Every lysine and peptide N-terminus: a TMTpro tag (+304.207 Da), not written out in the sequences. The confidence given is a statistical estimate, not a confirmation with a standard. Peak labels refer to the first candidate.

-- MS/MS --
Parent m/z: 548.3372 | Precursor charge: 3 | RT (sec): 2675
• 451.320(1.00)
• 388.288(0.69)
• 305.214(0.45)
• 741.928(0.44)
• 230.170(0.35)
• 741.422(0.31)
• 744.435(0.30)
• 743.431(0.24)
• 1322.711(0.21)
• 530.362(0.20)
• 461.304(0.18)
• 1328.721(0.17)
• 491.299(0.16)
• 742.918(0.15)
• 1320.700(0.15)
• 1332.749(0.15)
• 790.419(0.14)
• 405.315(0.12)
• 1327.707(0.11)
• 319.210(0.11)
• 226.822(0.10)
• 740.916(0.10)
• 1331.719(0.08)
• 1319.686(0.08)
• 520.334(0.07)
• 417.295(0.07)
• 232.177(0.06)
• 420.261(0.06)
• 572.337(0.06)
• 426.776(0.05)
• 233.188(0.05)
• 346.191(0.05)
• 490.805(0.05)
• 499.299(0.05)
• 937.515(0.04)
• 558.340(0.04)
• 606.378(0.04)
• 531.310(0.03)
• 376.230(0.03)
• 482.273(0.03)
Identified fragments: whole tag = 305.214; b3 = 606.378; b6 = 937.515
Call: STLTTEVKR
Est. probability: 90%
Other contenders: none found
Modifications: only the fixed ones; Elemental formula: C59[13C]14H129N15[15N]4O22; Monoisotopic mass: 1641.9911 Da; Error: -0.8 ppm; Share of listed intensity explained: 8%; From protein: TolB protein (Bd0632, Q6MQ52); Species: Bdellovibrio bacteriovorus; Residues whose order the peaks leave open: S1-L3, T4-E6, V7-R9

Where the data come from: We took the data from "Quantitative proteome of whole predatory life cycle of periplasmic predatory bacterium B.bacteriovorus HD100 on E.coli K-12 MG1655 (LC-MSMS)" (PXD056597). The sample was obtained from Bdellovibrio bacteriovorus HD100. Sample details: strain: HD100 and K-12 MG1655; material: cell pellet; genotype: wild type; medium: Ca/HEPES buffer. Protease for the digest: trypsin. For these measurements the instrument was Orbitrap Fusion Lumos.